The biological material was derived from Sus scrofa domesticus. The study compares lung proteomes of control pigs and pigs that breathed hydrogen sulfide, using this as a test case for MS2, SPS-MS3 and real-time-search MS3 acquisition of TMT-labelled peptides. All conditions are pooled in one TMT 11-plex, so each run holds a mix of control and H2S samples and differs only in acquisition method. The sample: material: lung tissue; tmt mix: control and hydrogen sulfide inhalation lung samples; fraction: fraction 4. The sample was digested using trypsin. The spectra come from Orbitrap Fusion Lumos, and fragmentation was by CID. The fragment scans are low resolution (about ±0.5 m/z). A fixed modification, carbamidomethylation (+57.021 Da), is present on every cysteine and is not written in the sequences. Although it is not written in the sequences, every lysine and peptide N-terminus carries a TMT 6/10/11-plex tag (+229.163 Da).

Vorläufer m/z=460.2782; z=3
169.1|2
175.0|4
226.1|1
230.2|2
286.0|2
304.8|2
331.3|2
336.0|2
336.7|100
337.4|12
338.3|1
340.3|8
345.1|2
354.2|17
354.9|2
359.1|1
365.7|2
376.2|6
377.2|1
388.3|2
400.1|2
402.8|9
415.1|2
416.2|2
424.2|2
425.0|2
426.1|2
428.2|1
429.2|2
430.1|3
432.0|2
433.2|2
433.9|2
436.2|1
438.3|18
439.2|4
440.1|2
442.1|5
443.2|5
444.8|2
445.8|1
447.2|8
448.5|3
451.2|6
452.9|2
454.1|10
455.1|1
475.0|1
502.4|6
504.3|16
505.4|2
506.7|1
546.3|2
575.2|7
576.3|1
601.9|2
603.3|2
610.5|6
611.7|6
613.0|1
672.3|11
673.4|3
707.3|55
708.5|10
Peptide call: HSPGVPAGAK
P(correct): 99%
Calculated monoisotopic mass: 1377.8134 Da
Precursor error: -0.5 ppm
Cleavages seen: 6 of 9
Protein: Golgin A2 (GOLGA2, A0A0B8S078)
Position in protein: 35-44
Precursor neutral mass: 1377.813 Da
Residues whose order the peaks leave open: H1-S2, P3-V5
Fragment ions: {"376.2": "y1", "447.2": "y2", "504.3": "y3", "575.2": "y4", "672.3": "y5", "336.7": "y5 2+", "454.1": "b2", "707.3": "b5", "354.2": "b5 2+", "402.8": "b6 2+", "438.3": "b7 2+", "377.2": "y1 iso1", "455.1": "b2 iso1", "505.4": "y3 iso1", "576.3": "y4 iso1", "673.4": "y5 iso1"}